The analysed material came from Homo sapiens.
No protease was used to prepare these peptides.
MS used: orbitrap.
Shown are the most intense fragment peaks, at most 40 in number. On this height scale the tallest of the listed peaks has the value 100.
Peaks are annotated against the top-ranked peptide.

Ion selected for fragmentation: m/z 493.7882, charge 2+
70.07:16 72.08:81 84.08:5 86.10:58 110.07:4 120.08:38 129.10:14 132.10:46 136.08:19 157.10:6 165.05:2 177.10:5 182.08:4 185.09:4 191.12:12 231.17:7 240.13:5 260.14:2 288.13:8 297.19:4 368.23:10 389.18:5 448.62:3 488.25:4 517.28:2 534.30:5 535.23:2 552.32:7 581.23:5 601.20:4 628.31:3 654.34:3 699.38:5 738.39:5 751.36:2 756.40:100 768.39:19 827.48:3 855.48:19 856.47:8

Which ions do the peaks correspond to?
70.07 -> imm. P; 72.08 -> imm. V; 84.08 -> imm. K-NH3; 86.10 -> imm. L/I; 120.08 -> imm. F; 129.10 -> internal GV-CO; 132.10 -> y1; 157.10 -> internal GV; 185.09 -> internal PS; 231.17 -> y2; 240.13 -> internal PAA; 297.19 -> b3; 368.23 -> b4; 389.18 -> internal PSFG; 488.25 -> internal PSFGV; 534.30 -> b6-H2O; 699.38 -> b7; 738.39 -> b8-H2O; 756.40 -> b8; 827.48 -> a9; 855.48 -> b9

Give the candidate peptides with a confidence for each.
KPAAPSFGVL (99%)

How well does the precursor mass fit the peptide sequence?
The m/z should be 493.7871 in theory, so the error is +2.2 ppm.

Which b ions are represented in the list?
b3, b4, b7, b8 and b9.

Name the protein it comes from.
Vacuolar protein sorting-associated protein 37A (VPS37A, Q8NEZ2), residues 190 to 199.